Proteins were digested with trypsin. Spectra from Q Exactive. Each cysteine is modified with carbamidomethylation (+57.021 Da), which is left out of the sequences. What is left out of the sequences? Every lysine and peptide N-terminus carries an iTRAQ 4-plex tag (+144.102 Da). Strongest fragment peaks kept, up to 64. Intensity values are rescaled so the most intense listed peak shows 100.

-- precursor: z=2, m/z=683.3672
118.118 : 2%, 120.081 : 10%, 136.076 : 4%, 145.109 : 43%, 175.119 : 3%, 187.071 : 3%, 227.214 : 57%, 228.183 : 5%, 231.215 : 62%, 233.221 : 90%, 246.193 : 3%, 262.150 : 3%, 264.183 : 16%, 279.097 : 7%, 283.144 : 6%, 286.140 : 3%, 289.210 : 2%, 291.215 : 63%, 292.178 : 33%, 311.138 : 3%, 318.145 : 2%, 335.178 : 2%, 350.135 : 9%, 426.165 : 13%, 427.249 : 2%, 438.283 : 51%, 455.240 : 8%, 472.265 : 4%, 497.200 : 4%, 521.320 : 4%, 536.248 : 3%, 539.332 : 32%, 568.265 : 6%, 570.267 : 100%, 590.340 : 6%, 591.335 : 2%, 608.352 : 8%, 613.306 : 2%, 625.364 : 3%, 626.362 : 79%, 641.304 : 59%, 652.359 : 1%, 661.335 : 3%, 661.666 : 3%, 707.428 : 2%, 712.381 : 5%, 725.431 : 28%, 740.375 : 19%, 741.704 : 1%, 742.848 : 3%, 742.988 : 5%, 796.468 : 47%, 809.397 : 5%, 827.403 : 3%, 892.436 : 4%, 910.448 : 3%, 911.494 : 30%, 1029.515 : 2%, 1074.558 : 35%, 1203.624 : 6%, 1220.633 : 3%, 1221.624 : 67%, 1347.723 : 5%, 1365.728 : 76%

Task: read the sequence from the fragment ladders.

Precursor m/z 683.3672, charge 2+, neutral mass 1364.720 Da.

y ions read from the C-terminal end; the starting point is water plus a proton (19.018):
y1 291.215: +272.197 = K(+144.10)
y2 438.283: +147.068 = F
y3 539.332: +101.049 = T
y4 626.362: +87.030 = S
y5 725.431: +99.069 = V
y6 796.468: +71.037 = A
y7 911.494: +115.026 = D
y8 1074.558: +163.064 = Y
Intact peptide (MH+) less the final y ion: 291.17 = F with the terminal +144.10

b ions read from the N-terminal end; the starting point is a proton (1.007):
b1 292.178: +291.171 = F with the terminal +144.10
b2 455.240: +163.062 = Y
b3 570.267: +115.027 = D
b4 641.304: +71.037 = A
b5 740.375: +99.071 = V
b6 827.403: +87.028 = S
MH+ minus water minus the last b ion: 520.31 = an unread stretch

Matched peptide: FYDAVSTFK. Calculated mass: 1364.722 Da.

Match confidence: confident, 99%
Explained peaks: 120.081 -> Imm-F, 136.076 -> Imm-Y, 145.109 -> intact tag, 187.071 -> internal DA, 264.183 -> a1, 279.097 -> internal YD, 286.140 -> internal DAV, 291.215 -> y1, 292.178 -> b1, 350.135 -> internal YDA, 427.249 -> a2, 438.283 -> y2, 455.240 -> b2, 521.320 -> y3-H2O, 539.332 -> y3, 570.267 -> b3, 608.352 -> y4-H2O, 613.306 -> a4, 626.362 -> y4, 641.304 -> b4, 712.381 -> a5, 725.431 -> y5, 740.375 -> b5, 796.468 -> y6, 809.397 -> b6-H2O, 827.403 -> b6, 910.448 -> b7-H2O, 911.494 -> y7, 1074.558 -> y8, 1365.728 -> precursor